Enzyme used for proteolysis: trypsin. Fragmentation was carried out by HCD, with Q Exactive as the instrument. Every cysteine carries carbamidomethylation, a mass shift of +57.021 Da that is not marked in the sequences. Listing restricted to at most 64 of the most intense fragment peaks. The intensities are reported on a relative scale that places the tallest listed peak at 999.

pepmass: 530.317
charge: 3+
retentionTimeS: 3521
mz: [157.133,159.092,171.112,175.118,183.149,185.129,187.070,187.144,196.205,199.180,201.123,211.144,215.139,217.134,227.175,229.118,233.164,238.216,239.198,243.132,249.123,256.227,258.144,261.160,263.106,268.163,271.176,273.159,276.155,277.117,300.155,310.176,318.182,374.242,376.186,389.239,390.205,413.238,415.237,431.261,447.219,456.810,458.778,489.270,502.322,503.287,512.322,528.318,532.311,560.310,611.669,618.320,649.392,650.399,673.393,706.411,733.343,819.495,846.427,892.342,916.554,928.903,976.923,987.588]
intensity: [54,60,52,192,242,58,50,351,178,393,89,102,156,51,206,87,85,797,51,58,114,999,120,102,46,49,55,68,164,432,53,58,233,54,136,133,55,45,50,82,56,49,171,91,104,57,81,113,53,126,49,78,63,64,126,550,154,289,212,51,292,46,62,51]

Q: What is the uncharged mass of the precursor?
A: 1587.929 Da, the result of (m/z minus 1.00728) times 3.

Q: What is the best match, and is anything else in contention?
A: LLFEVAPLGFLIEK (99%)

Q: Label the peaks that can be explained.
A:
276.16	y2
389.24	y3
502.32	y4
649.39	y5
706.41	y6
819.50	y7
916.55	y8
458.78	y8^2
987.59	y9
227.18	b2
374.24	b3
503.29	b4
673.39	b6
258.14	y2-H2O
199.18	a2
268.16	int. VAP
300.16	int. EVA
318.18	int. LGF
376.19	int. FEV
390.21	int. LFE
415.24	int. PLGF
431.26	int. LGFL
489.27	int. LFEV
528.32	int. PLGFL

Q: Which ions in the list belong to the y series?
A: y2, y3, y4, y5, y6, y7, y8 and y9.

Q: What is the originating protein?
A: Sedoheptulose-1,7-bisphosphatase, chloroplastic (LOC104229188, A0A1U7WNB8, Nicotiana sylvestris), residues 324 to 337; it is shared, with other genes numbering 6.